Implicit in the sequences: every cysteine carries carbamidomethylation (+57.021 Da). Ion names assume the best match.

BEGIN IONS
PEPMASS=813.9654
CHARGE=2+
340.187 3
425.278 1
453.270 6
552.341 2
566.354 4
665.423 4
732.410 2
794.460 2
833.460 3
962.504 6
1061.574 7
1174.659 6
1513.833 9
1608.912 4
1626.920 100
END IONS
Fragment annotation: [(732.410, "y5+"), (833.460, "y6+"), (962.504, "y7+"), (1061.574, "y8+"), (1174.659, "y9+"), (1513.833, "y12+"), (340.187, "b3+"), (453.270, "b4+"), (566.354, "b5+"), (665.423, "b6+"), (794.460, "b7+"), (425.278, "a4+"), (1626.920, "precursor+"), (552.341, "int PEILV")]
Proposed peptide: LPEILVETK[+86.0368]EEIK (0.85)
Modifications: hydroxyisobutyrylation on K9
Error: +2.1 ppm
Bond coverage: 7 of 12
Protein's organism: Mus musculus
Order taken from the database: P2-E3, K9-K13

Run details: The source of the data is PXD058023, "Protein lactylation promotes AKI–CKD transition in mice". Sample: Mus musculus. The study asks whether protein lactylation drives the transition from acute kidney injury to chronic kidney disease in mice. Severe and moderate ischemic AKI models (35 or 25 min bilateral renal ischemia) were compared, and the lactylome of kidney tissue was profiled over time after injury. Recorded for this sample: material: kidney. The enzyme used for digestion was trypsin. Data were collected on timsTOF Pro. Note that fragments of known charge are reported as if singly charged.